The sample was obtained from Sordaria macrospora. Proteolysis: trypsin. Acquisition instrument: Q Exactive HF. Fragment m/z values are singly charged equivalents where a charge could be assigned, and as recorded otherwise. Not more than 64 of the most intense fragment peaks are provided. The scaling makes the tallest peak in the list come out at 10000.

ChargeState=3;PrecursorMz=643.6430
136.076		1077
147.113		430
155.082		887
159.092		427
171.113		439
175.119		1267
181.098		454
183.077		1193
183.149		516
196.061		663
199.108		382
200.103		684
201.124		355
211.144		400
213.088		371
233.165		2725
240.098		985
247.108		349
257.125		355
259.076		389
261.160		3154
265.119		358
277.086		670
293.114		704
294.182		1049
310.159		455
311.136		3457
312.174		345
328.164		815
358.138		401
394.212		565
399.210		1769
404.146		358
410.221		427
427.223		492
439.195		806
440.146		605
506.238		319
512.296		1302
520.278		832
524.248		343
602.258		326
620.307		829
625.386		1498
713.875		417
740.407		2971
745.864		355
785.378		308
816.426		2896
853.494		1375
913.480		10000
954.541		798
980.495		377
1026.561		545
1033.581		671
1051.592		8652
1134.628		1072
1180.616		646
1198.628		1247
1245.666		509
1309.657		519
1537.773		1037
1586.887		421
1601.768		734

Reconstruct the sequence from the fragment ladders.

The uncharged mass of the precursor at m/z 643.6430 (3+) is 1927.907 Da.

y series, reading in from the C-terminus, initial value water plus a proton (19.018):
y1 175.119: +156.101 = R
y2 312.174: +137.055 = H
y3 399.210: +87.036 = S
y4 512.296: +113.086 = L/I
y5 625.386: +113.090 = L/I
y6 740.407: +115.021 = D
y7 853.494: +113.087 = L/I
y8 954.541: +101.047 = T
y9 1051.592: +97.051 = P
y10 1198.628: +147.036 = M(+15.99)
Remaining mass between the last y ion and MH+: 730.29 = an unresolved gap

With a proton (1.007) as the starting point, the b ladder from the N-terminus reads:
b(n) 183.077: +182.070 = an unresolved gap
b(n) 311.136: +128.059 = Q
b(n) 439.195: +128.059 = Q
b(n) 602.258: +163.063 = Y

The complement of y 1198.628 lies 129.04 from b 602.258: E

So far the sequence reads [gap 182.070]QQYEM[+15.9949]PTLDLLSHR, with masses in place of the unread parts. Leu and Ile weigh the same, so both are written L.

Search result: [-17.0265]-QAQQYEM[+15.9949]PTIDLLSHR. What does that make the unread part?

[-17.0265]-QA accounts for the 182.070 gap (calc. 182.069).
Its calculated mass is 1927.910 Da, and the precursor gives 1927.907.

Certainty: near certain, 99%
Interpreted peaks: 136.08 = Imm-Y, 155.08 = a2, 171.11 = internal PT-CO, 175.12 = y1, 181.10 = internal PT-H2O, 183.08 = b2, 199.11 = internal PT, 200.10 = internal AQ, 201.12 = internal LS, 257.13 = internal QQ, 259.08 = internal EM[+15.9949]-H2O, 265.12 = internal YE-CO, 277.09 = internal EM[+15.9949], 293.11 = internal YE, 311.14 = b3, 312.17 = y2, 328.16 = internal AQQ, 399.21 = y3, 427.22 = internal PTID, 439.20 = b4, 440.15 = internal YEM[+15.9949], 512.30 = y4, 602.26 = b5, 625.39 = y5, 713.88 = y12-CH4SO^2, 740.41 = y6, 745.86 = y12^2, 853.49 = y7, 954.54 = y8, 1033.58 = y9-H2O, 1051.59 = y9, 1134.63 = y10-CH4SO, 1180.62 = y10-H2O, 1198.63 = y10, 1309.66 = y11-H2O, 1601.77 = y13-NH3